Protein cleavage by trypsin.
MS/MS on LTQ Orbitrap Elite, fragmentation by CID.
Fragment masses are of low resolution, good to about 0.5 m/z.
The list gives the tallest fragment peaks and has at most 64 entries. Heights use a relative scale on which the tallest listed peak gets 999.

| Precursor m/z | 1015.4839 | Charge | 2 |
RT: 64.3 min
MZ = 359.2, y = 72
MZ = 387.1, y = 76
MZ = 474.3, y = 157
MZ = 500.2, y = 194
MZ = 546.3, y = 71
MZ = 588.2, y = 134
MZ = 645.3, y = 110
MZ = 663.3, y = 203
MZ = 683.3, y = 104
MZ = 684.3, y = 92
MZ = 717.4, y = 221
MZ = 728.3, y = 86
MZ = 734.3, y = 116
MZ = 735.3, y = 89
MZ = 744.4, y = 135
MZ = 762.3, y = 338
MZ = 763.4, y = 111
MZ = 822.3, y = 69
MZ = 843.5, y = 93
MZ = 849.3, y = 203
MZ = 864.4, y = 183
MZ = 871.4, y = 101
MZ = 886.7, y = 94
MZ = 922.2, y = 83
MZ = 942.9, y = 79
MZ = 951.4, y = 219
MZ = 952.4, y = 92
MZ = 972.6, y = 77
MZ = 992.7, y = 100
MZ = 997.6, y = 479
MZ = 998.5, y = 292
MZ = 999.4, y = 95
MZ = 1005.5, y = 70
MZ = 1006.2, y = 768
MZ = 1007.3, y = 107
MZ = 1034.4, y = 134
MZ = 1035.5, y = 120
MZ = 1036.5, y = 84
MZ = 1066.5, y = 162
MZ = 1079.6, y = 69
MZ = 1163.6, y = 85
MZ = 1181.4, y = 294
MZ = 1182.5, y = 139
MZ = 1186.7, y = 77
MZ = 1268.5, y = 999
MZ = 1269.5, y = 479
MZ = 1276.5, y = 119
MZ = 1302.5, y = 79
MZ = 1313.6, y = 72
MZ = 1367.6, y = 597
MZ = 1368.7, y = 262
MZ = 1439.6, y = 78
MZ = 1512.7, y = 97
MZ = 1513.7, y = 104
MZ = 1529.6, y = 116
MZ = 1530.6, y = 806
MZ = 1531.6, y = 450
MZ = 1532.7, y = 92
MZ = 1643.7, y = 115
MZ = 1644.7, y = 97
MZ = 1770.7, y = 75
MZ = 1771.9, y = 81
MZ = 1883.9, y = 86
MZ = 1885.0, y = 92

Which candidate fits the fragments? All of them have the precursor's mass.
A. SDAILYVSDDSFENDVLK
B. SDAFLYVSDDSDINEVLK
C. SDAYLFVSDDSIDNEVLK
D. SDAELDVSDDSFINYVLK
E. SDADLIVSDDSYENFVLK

(A)
The b and y ion matches total 23 for A, 4 for B, 6 for C, 3 for D and 4 for E.

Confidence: near certain
Explained peaks: 387.1 [b4] | 474.3 [y4] | 500.2 [b5] | 588.2 [y5] | 645.3 [b6-H2O] | 663.3 [b6] | 717.4 [y6] | 734.3 [a7] | 744.4 [b7-H2O] | 762.3 [b7] | 763.4 [b7 iso1] | 822.3 [y14++] | 849.3 [b8] | 864.4 [y7] | 951.4 [y8] | 952.4 [y8 iso1] | 1006.2 [p-H2O++] | 1066.5 [y9] | 1079.6 [b10] | 1181.4 [y10] | 1182.5 [y10 iso1] | 1268.5 [y11] | 1269.5 [y11 iso1] | 1313.6 [b12] | 1367.6 [y12] | 1368.7 [y12 iso1] | 1512.7 [y13-H2O] | 1530.6 [y13] | 1531.6 [y13 iso1] | 1643.7 [y14] | 1644.7 [y14 iso1] | 1770.7 [b16] | 1771.9 [b16 iso1] | 1883.9 [b17] | 1885.0 [b17 iso1]